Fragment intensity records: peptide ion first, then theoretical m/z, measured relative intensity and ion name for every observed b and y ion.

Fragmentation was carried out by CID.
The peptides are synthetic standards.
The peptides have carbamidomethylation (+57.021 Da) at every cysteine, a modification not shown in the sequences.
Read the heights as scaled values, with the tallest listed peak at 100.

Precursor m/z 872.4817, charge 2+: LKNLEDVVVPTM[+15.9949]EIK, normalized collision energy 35
#1 356.2292	6 b3
#2 469.3133	7 b4
#3 598.3559	5 b5
#4 637.3225	2 y5
#5 638.3287	1 y11++
#6 694.8707	1 y12++
#7 713.3828	8 b6
#8 734.3753	100 y6
#9 742.8869	2 b13++
#10 751.8922	2 y13++
#11 799.4289	3 b14++
#12 812.4512	21 b7
#13 815.9396	8 y14++
#14 833.4437	35 y7
#15 911.5197	24 b8
#16 932.5121	24 y8
#17 1010.5881	70 b9
#18 1031.5806	11 y9
#19 1107.6409	2 b10
#20 1146.6075	11 y10
#21 1208.6885	1 b11
#22 1275.6500	11 y11
#23 1355.7239	2 b12
#24 1388.7341	20 y12
#25 1484.7665	2 b13
#26 1597.8506	2 b14

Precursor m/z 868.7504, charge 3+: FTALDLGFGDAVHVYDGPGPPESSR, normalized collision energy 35
#1 320.1605	2 b3
#2 336.6692	2 y6++
#3 349.1830	1 y3
#4 413.7063	4 y8++
#5 433.2445	4 b4
#6 442.2170	2 y9++
#7 548.2715	9 b5
#8 575.2784	2 y5
#9 581.2622	1 y11++
#10 661.3555	13 b6
#11 672.3311	9 y6
#12 699.3259	11 y13++
#13 718.3770	9 b7
#14 722.3670	3 b14++
#15 729.3526	2 y7
#16 748.8600	4 y14++
#17 784.3786	9 y15++
#18 803.8986	6 b15++
#19 826.4053	8 y8
#20 841.8921	9 y16++
#21 883.4268	21 y9
#22 889.9229	3 b17++
#23 922.4669	2 b9
#24 943.9370	29 y18++
#25 966.9600	2 b19++
#26 972.4478	100 y19++
#27 998.4537	9 y10
#28 1028.9897	40 y20++
#29 1037.4939	2 b10
#30 1086.5033	62 y21++
#31 1128.5341	1 b22++
#32 1143.0453	22 y22++
#33 1161.5171	9 y11
#34 1178.5638	44 y23++
#35 1207.5994	3 b12
#36 1229.0876	3 y24++
#37 1260.5854	3 y12
#38 1397.6444	2 y13
#39 1778.8384	2 b17

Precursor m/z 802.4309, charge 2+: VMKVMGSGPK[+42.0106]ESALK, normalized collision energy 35
#1 260.1969	3 y2
#2 331.2340	2 y3
#3 359.2112	9 b3
#4 407.7371	2 y7++
#5 418.2660	12 y4
#6 458.2795	37 b4
#7 508.2746	1 y10++
#8 529.2803	3 b10++
#9 547.3086	9 y5
#10 573.7948	5 y11++
#11 589.3200	23 b5
#12 623.3290	2 y12++
#13 637.3176	7 b12++
#14 646.3415	11 b6
#15 672.8361	5 b13++
#16 687.3765	51 y13++
#17 717.4141	6 y6
#18 729.3782	5 b14++
#19 733.3735	13 b7
#20 752.8967	12 y14++
#21 790.3950	9 b8
#22 814.4669	14 y7
#23 871.4883	38 y8
#24 887.4478	1 b9
#25 958.5204	25 y9
#26 1015.5419	86 y10
#27 1057.5533	5 b10
#28 1146.5823	100 y11
#29 1186.5958	14 b11
#30 1245.6508	46 y12
#31 1273.6279	3 b12
#32 1344.6650	7 b13
#33 1373.7457	5 y13
#34 1457.7490	12 b14

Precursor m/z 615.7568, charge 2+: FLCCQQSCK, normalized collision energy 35
#1 261.1598	9 b2
#2 307.1435	6 y2
#3 394.1755	21 y3
#4 421.1904	13 b3
#5 485.6806	100 y7++
#6 522.2341	9 y4
#7 581.2211	3 b4
#8 650.2927	9 y5
#9 709.2796	5 b5
#10 810.3233	33 y6
#11 837.3382	9 b6
#12 924.3702	3 b7
#13 970.3539	62 y7
#14 1084.4009	5 b8

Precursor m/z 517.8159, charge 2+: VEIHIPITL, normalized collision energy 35
#1 229.1183	8 b2
#2 233.1496	56 y2
#3 346.2336	2 y3
#4 401.7447	3 b7++
#5 443.2864	93 y4
#6 452.2686	74 b8++
#7 479.2613	5 b4
#8 556.3705	4 y5
#9 592.3453	48 b5
#10 689.3981	4 b6
#11 693.4294	3 y6
#12 802.4822	100 b7
#13 806.5134	13 y7
#14 903.5298	51 b8

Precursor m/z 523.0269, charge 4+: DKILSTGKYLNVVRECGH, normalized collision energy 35
#1 156.0768	2 y1
#2 244.1292	4 b2
#3 357.2133	5 b3
#4 358.2029	1 b7++
#5 373.1289	2 y3
#6 373.8851	2 b10+++
#7 379.1741	1 y6++
#8 416.2047	2 y10+++
#9 422.2504	1 b8++
#10 428.7083	2 y7++
#11 458.9031	2 y11+++
#12 470.2973	4 b4
#13 477.9102	4 y12+++
#14 485.7298	12 y8++
#15 502.1714	3 y4
#16 503.7820	9 b9++
#17 511.5928	15 y13+++
#18 540.6035	14 y14+++
#19 542.2719	9 y9++
#20 557.3293	2 b5
#21 560.3240	1 b10++
#22 572.9929	2 b15+++
#23 578.2982	57 y15+++
#24 615.9929	100 y16+++
#25 623.8035	24 y10++
#26 626.3365	1 b16+++
#27 645.3436	6 b17+++
#28 658.3770	3 b6
#29 687.8510	2 y11++
#30 716.4139	7 b13++
#31 757.3410	2 y6
#32 766.8856	4 y13++
#33 810.4016	14 y14++
#34 843.4935	1 b8
#35 856.4094	1 y7
#36 866.9436	1 y15++

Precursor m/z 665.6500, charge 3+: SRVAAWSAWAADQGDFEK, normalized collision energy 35
#1 243.1452	2 b5++
#2 244.1404	3 b2
#3 276.1554	26 y2
#4 343.2088	2 b3
#5 362.1690	4 y6++
#6 379.7008	3 b7++
#7 414.2459	4 b4
#8 415.2194	10 b8++
#9 419.6825	3 y7++
#10 423.2238	28 y3
#11 455.2010	10 y8++
#12 485.2831	18 b5
#13 490.7196	15 y9++
#14 508.2591	54 b9++
#15 538.2507	27 y4
#16 543.7776	65 b10++
#17 579.2961	51 b11++
#18 583.7593	52 y10++
#19 595.2722	61 y5
#20 619.2778	9 y11++
#21 636.8096	29 b12++
#22 671.3624	8 b6
#23 700.8389	45 b13++
#24 723.3308	21 y6
#25 729.3497	25 b14++
#26 755.8335	5 y13++
#27 758.3944	9 b7
#28 786.8631	54 b15++
#29 791.3521	2 y14++
#30 826.8706	6 y15++
#31 829.4315	46 b8
#32 838.3577	68 y7
#33 860.3973	34 b16++
#34 876.4048	5 y16++
#35 909.3948	100 y8
#36 924.9186	42 b17++
#37 954.4554	3 y17++
#38 980.4319	50 y9
#39 1015.5108	17 b9
#40 1086.5480	10 b10
#41 1157.5851	3 b11
#42 1166.5112	14 y10
#43 1272.6119	3 b12

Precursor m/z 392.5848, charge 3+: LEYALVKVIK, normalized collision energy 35
#1 243.1339	12 b2
#2 244.1838	2 y4++
#3 350.2600	2 y6++
#4 385.7786	2 y7++
#5 467.3102	100 y8++
#6 487.3603	1 y4
#7 531.8315	26 y9++
#8 586.4286	2 y5
#9 699.5127	3 y6

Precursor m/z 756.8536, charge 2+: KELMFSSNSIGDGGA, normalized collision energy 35
#1 258.1448	6 b2
#2 319.1248	3 y4
#3 371.2289	12 b3
#4 376.1463	30 y5
#5 489.2303	19 y6
#6 502.2694	34 b4
#7 512.7421	2 b9++
#8 569.2841	4 b10++
#9 576.2624	16 y7
#10 597.7948	2 b11++
#11 649.3378	85 b5
#12 655.3083	23 b12++
#13 683.8190	19 b13++
#14 690.3053	15 y8
#15 712.3297	36 b14++
#16 736.3698	25 b6
#17 777.3373	16 y9
#18 823.4019	14 b7
#19 864.3694	66 y10
#20 937.4448	21 b8
#21 1011.4378	48 y11
#22 1024.4768	25 b9
#23 1137.5609	100 b10
#24 1142.4783	18 y12
#25 1194.5823	13 b11
#26 1255.5624	6 y13
#27 1309.6093	14 b12
#28 1366.6307	2 b13

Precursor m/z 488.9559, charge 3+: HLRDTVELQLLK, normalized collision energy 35
#1 147.1128	4 y1
#2 204.1293	1 b3++
#3 251.1503	4 b2
#4 260.1969	6 y2
#5 261.6428	9 b4++
#6 312.1666	4 b5++
#7 361.7008	13 b6++
#8 373.2809	5 y3
#9 421.7709	1 y7++
#10 426.2221	21 b7++
#11 472.2948	2 y8++
#12 482.7642	34 b8++
#13 501.3395	3 y4
#14 522.2783	2 b4
#15 529.8082	13 y9++
#16 546.7935	100 b9++
#17 603.3355	72 b10++
#18 607.8588	14 y10++
#19 614.4236	12 y5
#20 623.3260	3 b5
#21 659.8775	17 b11++
#22 664.4008	43 y11++
#23 722.3944	5 b6
#24 743.4662	19 y6
#25 842.5346	3 y7
#26 851.4370	5 b7
#27 943.5823	4 y8
#28 964.5211	3 b8
#29 1092.5796	2 b9

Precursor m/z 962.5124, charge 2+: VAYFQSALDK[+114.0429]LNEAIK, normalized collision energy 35
#1 331.2340	12 y3
#2 334.1761	9 b3
#3 460.2766	14 y4
#4 481.2445	10 b4
#5 522.7878	11 y8++
#6 574.3195	47 y5
#7 579.3299	8 y9++
#8 609.3031	26 b5
#9 614.8484	11 y10++
#10 619.3142	3 b10++
#11 658.3644	6 y11++
#12 675.8563	5 b11++
#13 687.4036	41 y6
#14 696.3351	12 b6
#15 722.3937	15 y12++
#16 767.3723	27 b7
#17 795.9279	44 y13++
#18 797.3990	24 b13++
#19 832.9175	28 b14++
#20 877.4596	96 y14++
#21 880.4564	57 b8
#22 889.4596	17 b15++
#23 912.9781	37 y15++
#24 929.5414	98 y7
#25 995.4833	27 b9
#26 1044.5684	100 y8
#27 1157.6525	99 y9
#28 1228.6896	65 y10
#29 1237.6212	15 b10
#30 1315.7216	98 y11
#31 1350.7052	26 b11
#32 1443.7802	19 y12
#33 1464.7482	13 b12
#34 1590.8486	12 y13
#35 1593.7908	22 b13
#36 1664.8279	11 b14
#37 1753.9119	1 y14
#38 1777.9119	10 b15